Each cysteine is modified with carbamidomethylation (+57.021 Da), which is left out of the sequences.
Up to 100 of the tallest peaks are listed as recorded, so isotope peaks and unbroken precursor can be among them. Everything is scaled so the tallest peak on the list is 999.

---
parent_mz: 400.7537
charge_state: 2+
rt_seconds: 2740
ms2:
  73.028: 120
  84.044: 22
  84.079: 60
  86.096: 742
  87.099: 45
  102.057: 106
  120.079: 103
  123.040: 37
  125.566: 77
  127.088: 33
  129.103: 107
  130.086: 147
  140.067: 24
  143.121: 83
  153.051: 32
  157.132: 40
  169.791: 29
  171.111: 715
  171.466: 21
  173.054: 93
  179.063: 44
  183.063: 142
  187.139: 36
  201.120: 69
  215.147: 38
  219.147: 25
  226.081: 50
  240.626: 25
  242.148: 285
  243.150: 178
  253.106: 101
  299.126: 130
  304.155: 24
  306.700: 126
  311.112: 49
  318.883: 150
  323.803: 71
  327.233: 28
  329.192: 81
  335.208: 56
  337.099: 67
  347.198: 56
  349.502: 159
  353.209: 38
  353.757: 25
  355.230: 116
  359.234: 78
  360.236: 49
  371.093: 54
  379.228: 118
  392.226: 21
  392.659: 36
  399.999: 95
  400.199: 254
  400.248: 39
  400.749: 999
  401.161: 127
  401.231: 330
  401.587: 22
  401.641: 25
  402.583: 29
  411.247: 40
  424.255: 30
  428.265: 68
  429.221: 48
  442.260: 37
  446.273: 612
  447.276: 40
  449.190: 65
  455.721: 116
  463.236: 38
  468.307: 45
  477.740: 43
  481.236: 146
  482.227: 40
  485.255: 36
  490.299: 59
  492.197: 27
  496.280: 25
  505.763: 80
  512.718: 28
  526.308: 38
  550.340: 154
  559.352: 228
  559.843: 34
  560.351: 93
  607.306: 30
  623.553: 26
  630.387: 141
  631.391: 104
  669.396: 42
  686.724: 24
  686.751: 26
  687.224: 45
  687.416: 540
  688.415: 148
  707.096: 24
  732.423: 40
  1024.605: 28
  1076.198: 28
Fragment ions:
L/I immonium 86.10
L/I immonium M+1 87.10
b2 171.11
internal LS 201.12
b3 242.15
y7-18(2+) 335.21
b4 355.23
y3 359.23
p(2+) 400.75
b5-18 424.26
y4-18 428.27
b5 442.26
y4 446.27
y4 M+1 447.28
y5 559.35
y5 M+1 560.35
y6 630.39
y6 M+1 631.39
y7-18 669.40
y7 687.42
y7 M+1 688.42
Candidate: LGALSLAR
Reliability: 0.98
Modified residues: none; Elemental formula: C35H65N11O10; Error: +1.6 ppm; Share of listed intensity explained: 49%; Source protein: DNA-damage-repair/toleration protein (L484_012628, W9SHL7); Order taken from the database: L6-R8

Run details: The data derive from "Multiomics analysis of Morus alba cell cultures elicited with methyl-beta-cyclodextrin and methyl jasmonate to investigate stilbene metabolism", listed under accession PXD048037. The biological source of the sample is Morus alba. Proteolysis: trypsin. Precursors were fragmented using CID; instrument: 6550 iFunnel Q-TOF LC/MS.